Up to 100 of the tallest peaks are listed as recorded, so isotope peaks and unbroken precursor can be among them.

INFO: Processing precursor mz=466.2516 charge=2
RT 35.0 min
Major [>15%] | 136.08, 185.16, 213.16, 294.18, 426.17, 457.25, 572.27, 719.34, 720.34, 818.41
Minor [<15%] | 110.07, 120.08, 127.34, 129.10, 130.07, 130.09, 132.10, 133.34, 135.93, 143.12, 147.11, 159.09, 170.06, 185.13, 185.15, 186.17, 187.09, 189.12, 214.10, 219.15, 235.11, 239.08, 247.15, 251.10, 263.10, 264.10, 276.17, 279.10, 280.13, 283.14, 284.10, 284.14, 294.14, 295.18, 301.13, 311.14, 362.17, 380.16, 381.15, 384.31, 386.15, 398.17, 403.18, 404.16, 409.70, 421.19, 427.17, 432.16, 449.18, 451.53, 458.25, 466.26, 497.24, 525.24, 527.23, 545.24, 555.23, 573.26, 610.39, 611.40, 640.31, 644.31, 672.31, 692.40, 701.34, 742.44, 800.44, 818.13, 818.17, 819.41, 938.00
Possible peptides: {"IVFDYFK": "secure"}
Modifications: none
Precursor error: +3.8 ppm
Share of listed intensity explained: 78%
Organism: Cellulophaga lytica
Residues the ladder does not order: none
Peak annotations: 120.08 (imm(F)) | 129.10 (y1-H2O) | 130.09 (y1-NH3) | 136.08 (imm(Y)) | 147.11 (y1) | 185.16 (a2) | 186.17 (a2+i) | 213.16 (b2) | 219.15 (int. VF-CO) | 235.11 (int. FD-CO) | 247.15 (int. VF) | 251.10 (int. DY-CO) | 263.10 (int. FD) | 264.10 (int. FD+i) | 276.17 (y2-H2O) | 279.10 (int. DY) | 283.14 (int. YF-CO) | 294.18 (y2) | 295.18 (y2+i) | 311.14 (int. YF) | 362.17 (int. VFD) | 426.17 (int. FDY) | 427.17 (int. FDY+i) | 457.25 (y3) | 458.25 (y3+i) | 525.24 (int. VFDY) | 572.27 (y4) | 719.34 (y5) | 720.34 (y5+i) | 818.41 (y6) | 819.41 (y6+i)

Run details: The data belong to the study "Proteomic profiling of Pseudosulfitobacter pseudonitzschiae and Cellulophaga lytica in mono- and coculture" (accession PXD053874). The study covers Cellulophaga lytica and Pseudosulfitobacter pseudonitzschiae. The sample: material: cells from agar colonies; medium: RMAR agar (1.2% agar). Protease: trypsin. The mass spectrometer used was Orbitrap Exploris 480, with HCD as the fragmentation method.